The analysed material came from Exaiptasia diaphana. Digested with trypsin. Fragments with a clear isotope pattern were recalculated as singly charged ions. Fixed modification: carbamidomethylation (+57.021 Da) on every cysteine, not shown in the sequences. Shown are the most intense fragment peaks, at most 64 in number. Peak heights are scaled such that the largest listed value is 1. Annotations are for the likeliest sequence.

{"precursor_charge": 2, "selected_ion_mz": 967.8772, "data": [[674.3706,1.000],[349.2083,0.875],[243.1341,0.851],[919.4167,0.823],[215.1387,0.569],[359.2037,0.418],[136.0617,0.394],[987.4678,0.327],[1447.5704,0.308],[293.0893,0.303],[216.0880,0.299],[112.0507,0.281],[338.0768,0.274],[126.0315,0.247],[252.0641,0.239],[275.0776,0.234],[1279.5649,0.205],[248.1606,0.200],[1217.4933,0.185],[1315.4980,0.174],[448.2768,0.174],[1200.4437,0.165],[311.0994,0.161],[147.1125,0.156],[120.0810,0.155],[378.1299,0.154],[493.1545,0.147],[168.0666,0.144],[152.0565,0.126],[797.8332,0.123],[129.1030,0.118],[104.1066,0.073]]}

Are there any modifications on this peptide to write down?
Yes. What should be reported: phosphorylation on S9.

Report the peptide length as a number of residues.
16 residues in total.

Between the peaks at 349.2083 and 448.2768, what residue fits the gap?
They sit 99.0685 apart, and that matches valine (V) (residue mass 99.0684).

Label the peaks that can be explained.
120.0810 imm(F), 129.1030 y1-H2O, 147.1125 y1, 215.1387 a2, 243.1341 b2, 248.1606 y2, 349.2083 y3, 378.1299 internal-FDD, 448.2768 y4, 493.1545 internal-FDDD, 674.3706 y6, 987.4678 y9-H3PO4, 1315.4980 y11, 1447.5704 y13-H3PO4

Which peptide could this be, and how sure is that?
LEFDDDDDS[Phospho]EPEVTTK (prob. 99%)

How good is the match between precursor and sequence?
Calc. m/z 967.8750, error +2.3 ppm.